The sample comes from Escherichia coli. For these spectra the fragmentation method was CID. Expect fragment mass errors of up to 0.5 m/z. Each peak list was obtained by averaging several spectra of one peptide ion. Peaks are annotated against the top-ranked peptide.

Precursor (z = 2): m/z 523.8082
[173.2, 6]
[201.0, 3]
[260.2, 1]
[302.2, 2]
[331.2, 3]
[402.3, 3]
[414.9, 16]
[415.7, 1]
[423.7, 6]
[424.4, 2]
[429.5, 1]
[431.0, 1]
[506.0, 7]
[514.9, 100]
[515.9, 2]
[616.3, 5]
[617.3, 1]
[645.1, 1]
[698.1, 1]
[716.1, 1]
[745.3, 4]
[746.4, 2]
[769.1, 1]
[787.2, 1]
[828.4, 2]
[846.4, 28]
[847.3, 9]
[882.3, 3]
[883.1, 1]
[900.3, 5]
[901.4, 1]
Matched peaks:
173.2,a_2
201.0,b_2
331.2,y_3
402.3,y_4
414.9,y_8-H2O^2+
423.7,y_8^2+
514.9,p-H2O^2+
616.3,y_6
617.3,y_6 isotope
745.3,y_7
746.4,y_7 isotope
846.4,y_8
847.3,y_8 isotope
882.3,b_9-H2O
900.3,b_9
901.4,b_9 isotope
Peptide candidates:
#1 SLTETLAAIK: very high, 99%
Modifications: none
Bond coverage: 6 of 9
Residues whose order the peaks leave open: S1-L2, T5-L6, A8-I9